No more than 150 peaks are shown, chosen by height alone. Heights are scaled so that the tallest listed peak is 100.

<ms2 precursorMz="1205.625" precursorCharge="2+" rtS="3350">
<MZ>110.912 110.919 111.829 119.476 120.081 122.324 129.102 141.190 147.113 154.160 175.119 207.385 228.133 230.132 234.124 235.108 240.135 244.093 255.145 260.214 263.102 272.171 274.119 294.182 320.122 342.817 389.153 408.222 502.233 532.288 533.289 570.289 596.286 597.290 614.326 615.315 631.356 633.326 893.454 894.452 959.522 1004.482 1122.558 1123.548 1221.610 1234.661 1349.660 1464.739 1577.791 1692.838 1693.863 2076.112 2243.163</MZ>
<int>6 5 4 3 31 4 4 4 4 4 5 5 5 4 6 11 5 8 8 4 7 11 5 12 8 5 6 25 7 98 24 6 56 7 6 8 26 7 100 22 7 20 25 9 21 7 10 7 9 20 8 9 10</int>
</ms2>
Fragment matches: 147.113 [y1 +K], 294.182 [y2 +F], 408.222 [y3 +N], 596.286 [y5 +GM], 893.454 [y8 +PTV], 1122.558 [y10 +TQ], 1221.610 [y11 +V], 1577.791 [y14 +N(+0.98)LQ], 633.326 [b6], 129.102 [y1-H2O], 1004.482 [y9-NH3], 615.315 [b6-H2O], 228.133 [internal QV], 235.108 [internal DF-CO], 263.102 [internal DF], 320.122 [internal DFG], 120.081 [imm. F], 597.290 [y5 M+1], 894.452 [y8 M+1]
Match: LLDFGSLSN(+0.98)LQVTQPTVGMNFK, probability 0.35; or LLDFGSLSNLQ(+0.98)VTQPTVGMNFK, probability 0.30; or LLDFGSLSNLQVTQPTVGMNFK picked at isotope +1, probability 0.25
Protein's organism: Homo sapiens
Observed mass: 2409.235 Da

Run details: Origin (species): Homo sapiens. The proteins were cleaved with trypsin. Frag. method: HCD.